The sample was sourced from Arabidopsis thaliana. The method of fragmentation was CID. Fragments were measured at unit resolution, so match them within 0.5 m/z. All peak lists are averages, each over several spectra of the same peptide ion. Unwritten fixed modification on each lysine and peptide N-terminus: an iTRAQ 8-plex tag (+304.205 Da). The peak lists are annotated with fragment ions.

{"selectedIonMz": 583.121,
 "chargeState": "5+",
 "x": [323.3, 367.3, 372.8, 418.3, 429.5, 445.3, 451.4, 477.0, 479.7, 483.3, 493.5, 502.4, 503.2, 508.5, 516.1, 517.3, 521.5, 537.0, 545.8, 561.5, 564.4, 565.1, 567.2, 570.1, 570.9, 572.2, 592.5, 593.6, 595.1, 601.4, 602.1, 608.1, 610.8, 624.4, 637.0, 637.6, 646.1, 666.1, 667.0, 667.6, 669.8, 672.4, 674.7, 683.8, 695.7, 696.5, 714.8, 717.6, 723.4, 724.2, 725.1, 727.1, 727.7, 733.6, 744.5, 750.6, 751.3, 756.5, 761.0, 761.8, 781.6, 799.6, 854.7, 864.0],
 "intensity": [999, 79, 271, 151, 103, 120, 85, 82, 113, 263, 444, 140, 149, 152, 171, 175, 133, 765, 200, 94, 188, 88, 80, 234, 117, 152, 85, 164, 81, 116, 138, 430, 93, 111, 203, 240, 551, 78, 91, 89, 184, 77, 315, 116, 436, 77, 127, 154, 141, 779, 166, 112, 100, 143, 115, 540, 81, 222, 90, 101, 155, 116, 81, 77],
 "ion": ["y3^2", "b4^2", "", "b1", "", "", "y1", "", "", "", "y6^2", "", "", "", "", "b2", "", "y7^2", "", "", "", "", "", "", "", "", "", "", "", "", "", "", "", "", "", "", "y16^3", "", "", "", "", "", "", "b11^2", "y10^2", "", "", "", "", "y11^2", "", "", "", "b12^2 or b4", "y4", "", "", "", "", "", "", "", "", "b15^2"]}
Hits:
1. LVDTN(deam)GAGDAFVGGFLSQLVHGK (high, 98%)
PTMs: deamidation on N5
Explained intensity: 39%
Bond coverage: 13 of 22
From protein: Adenosine kinase 1 (ADK1, Q9SF85)
Location: 291-313
Taxon: Arabidopsis thaliana